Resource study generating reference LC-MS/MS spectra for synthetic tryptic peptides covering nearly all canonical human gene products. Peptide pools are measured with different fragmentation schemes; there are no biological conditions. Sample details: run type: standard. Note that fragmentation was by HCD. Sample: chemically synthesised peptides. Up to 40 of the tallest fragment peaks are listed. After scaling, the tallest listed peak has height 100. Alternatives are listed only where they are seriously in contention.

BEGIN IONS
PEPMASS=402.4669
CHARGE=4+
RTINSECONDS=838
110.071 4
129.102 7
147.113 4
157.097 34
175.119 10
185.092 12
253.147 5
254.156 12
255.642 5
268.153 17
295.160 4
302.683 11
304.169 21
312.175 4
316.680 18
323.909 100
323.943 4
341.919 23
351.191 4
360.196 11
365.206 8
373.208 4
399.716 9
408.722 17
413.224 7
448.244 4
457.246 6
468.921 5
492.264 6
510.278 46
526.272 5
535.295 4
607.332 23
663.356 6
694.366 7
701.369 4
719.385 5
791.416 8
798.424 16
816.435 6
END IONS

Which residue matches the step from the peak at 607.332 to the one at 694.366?
The gap comes to 87.034. The residue that fits is serine (S), residue mass 87.032.

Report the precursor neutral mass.
1605.838 Da, from (m/z − 1.00728) × 4.

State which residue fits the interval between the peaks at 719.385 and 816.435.
gap=97.050; residue=proline (P); residue mass=97.053

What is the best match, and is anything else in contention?
* SPPPRSPPPSPPTHR (98%)

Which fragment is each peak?
110.071 immonium H
157.097 a_2
175.119 y_1
185.092 b_2
255.642 y_4^2+
268.153 b_5^2+
295.160 y_5-H2O^2+
304.169 y_5^2+
312.175 y_2
351.191 b_7-H2O^2+
360.196 b_7^2+
399.716 b_8-H2O^2+
408.722 b_8^2+
413.224 y_3
448.244 b_9-H2O^2+
457.246 b_9^2+
492.264 y_4-H2O
510.278 y_4
535.295 b_5
607.332 y_5
663.356 y_12^2+
694.366 y_6
701.369 b_7-H2O
719.385 b_7
791.416 y_7
798.424 b_8-H2O
816.435 b_8

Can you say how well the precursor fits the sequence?
Calculation gives m/z 402.4667, hence an error of +0.6 ppm.

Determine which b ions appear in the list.
b2, b5, b7, b8 and b9.

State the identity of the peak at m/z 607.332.
The signal at m/z 607.332 is annotated y_5: the last 5 residues (PPTHR), charge 1+.